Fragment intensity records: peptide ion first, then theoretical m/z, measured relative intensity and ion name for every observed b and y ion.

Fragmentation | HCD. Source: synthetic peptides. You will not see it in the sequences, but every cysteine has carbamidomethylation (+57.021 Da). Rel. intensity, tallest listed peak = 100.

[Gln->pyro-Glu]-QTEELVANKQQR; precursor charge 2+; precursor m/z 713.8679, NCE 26
```
(175.119,8%) y1
(213.087,2%) b2
(303.178,10%) y2
(342.130,16%) b3
(372.709,3%) y6 2+
(422.243,12%) y7 2+
(431.236,21%) y3
(471.172,75%) b4
(478.785,23%) y8 2+
(543.307,16%) y9 2+
(559.331,15%) y4
(584.256,58%) b5
(607.828,6%) y10 2+
(673.374,39%) y5
(683.325,26%) b6
(744.411,100%) y6
(754.362,6%) b7
(843.480,55%) y7
(956.564,10%) y8
(1085.606,4%) y9
(1124.558,2%) b10
```

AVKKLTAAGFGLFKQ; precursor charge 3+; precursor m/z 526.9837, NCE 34
```
(147.076,62%) y1
(171.113,38%) b2
(268.166,6%) y4 2+
(275.171,84%) y2
(296.676,1%) y5 2+
(299.208,4%) b3
(321.221,3%) b6 2+
(356.739,6%) b7 2+
(370.211,11%) y6 2+
(392.258,5%) b8 2+
(420.769,5%) b9 2+
(422.240,64%) y3
(427.303,7%) b4
(522.814,8%) b11 2+
(535.324,22%) y4
(540.387,9%) b5
(579.356,3%) b12 2+
(592.345,100%) y5
(640.872,4%) y12 2+
(641.434,13%) b6
(652.890,1%) b13 2+
(704.919,13%) y13 2+
(712.472,17%) b7
(739.414,17%) y6
(783.509,12%) b8
(796.435,37%) y7
(840.530,22%) b9
(867.472,14%) y8
(938.509,6%) y9
(987.599,9%) b10
(1039.557,3%) y10
(1044.620,11%) b11
(1152.641,4%) y11
(1157.704,7%) b12
(1304.772,2%) b13
```

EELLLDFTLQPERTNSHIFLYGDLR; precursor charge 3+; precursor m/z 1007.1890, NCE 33
```
(175.119,14%) y1
(259.092,62%) b2
(288.203,100%) y2
(372.177,50%) b3
(485.261,13%) b4
(598.345,2%) b5
(623.315,4%) y5
(713.372,3%) b6
(736.399,6%) y6
(796.421,8%) y13 2+
(883.467,23%) y7
(900.462,3%) b15 2+
(909.468,23%) y15 2+
(973.498,9%) y16 2+
(996.551,10%) y8
(1012.508,2%) b17 2+
(1030.040,15%) y17 2+
(1080.563,22%) y18 2+
(1154.098,37%) y19 2+
(1211.611,46%) y20 2+
(1220.642,4%) y10
(1268.153,47%) y21 2+
(1324.695,12%) y22 2+
(1334.685,3%) y11
(1381.237,5%) y23 2+
(1435.733,2%) y12
```

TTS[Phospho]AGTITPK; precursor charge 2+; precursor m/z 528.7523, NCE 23
```
(147.113,5%) y1
(203.103,67%) b2
(244.166,35%) y2
(345.213,34%) y3
(370.101,5%) b3
(458.297,5%) y4
(478.228,28%) y9 2+
(559.345,9%) y5
(616.366,45%) y6
(687.404,20%) y7
(813.339,4%) b8
(854.402,100%) y8
(955.450,3%) y9
```